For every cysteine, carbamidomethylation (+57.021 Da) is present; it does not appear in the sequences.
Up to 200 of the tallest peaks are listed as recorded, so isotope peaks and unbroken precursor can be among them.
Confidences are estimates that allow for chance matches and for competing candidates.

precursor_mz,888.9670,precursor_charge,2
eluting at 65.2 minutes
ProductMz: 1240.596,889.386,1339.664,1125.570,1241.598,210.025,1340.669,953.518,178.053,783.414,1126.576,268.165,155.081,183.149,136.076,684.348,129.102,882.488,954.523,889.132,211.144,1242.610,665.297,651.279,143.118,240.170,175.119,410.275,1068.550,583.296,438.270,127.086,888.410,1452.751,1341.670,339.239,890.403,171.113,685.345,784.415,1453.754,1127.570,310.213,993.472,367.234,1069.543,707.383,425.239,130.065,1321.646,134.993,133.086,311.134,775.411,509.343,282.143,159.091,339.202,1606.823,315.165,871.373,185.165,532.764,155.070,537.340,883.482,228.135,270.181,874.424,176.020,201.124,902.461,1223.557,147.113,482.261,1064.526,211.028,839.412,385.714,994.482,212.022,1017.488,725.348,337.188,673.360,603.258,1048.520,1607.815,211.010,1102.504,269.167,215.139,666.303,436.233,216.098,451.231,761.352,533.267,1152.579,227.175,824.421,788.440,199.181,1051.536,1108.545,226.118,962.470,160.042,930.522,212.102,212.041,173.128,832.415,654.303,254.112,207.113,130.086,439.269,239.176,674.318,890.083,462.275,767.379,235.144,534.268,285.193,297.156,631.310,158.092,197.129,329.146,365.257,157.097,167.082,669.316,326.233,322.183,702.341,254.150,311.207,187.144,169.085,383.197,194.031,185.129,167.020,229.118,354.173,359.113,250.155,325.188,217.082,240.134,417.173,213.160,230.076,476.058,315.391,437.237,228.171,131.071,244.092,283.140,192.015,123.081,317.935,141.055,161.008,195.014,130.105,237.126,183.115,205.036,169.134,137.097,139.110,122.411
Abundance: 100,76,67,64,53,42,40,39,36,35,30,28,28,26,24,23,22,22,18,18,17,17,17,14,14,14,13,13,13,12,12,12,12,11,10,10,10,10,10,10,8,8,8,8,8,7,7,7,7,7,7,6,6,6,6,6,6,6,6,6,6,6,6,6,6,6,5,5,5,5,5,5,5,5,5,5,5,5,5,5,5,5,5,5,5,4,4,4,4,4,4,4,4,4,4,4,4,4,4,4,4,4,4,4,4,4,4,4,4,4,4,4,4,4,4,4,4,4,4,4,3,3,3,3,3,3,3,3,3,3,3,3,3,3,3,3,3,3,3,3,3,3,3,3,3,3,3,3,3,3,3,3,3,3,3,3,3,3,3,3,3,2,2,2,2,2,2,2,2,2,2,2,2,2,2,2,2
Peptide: AVGPIVDGDAVVTFNFR
Assignment confidence: 99%
Other candidates: none in contention
Mods: none; Formula: C81H125N21O24; Calculated monoisotopic mass: 1775.9206 Da; Intensity explained: 58%; Bond coverage: 15 of 16; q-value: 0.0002; Measured neutral mass: 1775.919 Da
Identified fragments: 127.09 [int GP-CO]; 129.10 [int VG-CO]; 130.11 [int VG-CO isotope]; 143.12 [a2]; 155.08 [int GP]; 157.10 [int VG]; 158.09 [y1-NH3]; 171.11 [b2]; 173.13 [int VT-CO]; 175.12 [y1]; 183.12 [int VT-H2O]; 183.15 [int PI-CO]; 185.17 [int IV-CO]; 201.12 [int VT]; 211.14 [int PI]; 213.16 [int IV]; 228.14 [b3]; 244.09 [int GDA]; 254.15 [int VGP]; 268.17 [int GPI]; 269.17 [int GPI isotope]; 270.18 [int AVV]; 310.21 [int PIV]; 322.18 [y2]; 325.19 [b4]; 367.23 [int VGPI]; 410.28 [a5]; 425.24 [int PIVD]; 436.23 [y3]; 437.24 [y3 isotope]; 438.27 [b5]; 439.27 [b5 isotope]; 482.26 [int PIVDG]; 509.34 [a6]; 537.34 [b6]; 583.30 [y4]; 684.35 [y5]; 685.35 [y5 isotope]; 775.41 [y14++]; 783.41 [y6]; 784.42 [y6 isotope]; 824.42 [b9]; 882.49 [y7]; 953.52 [y8]; 954.52 [y8 isotope]; 1068.55 [y9]; 1108.55 [y10-NH3]; 1125.57 [y10]; 1126.58 [y10 isotope]; 1127.57 [y10 2nd isotope]; 1223.56 [y11-NH3]; 1240.60 [y11]; 1241.60 [y11 isotope]; 1242.61 [y11 2nd isotope]; 1321.65 [y12-H2O]; 1339.66 [y12]; 1340.67 [y12 isotope]; 1341.67 [y12 2nd isotope]; 1452.75 [y13]; 1453.75 [y13 isotope]; 1606.82 [y15]; 1607.82 [y15 isotope]

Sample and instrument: The sample was sourced from Arabidopsis thaliana. The sample: strain: Col-0; material: seedlings; time: 2 weeks old. The digesting enzyme was trypsin. Tandem mass spectra were obtained on Q Exactive by means of HCD fragmentation.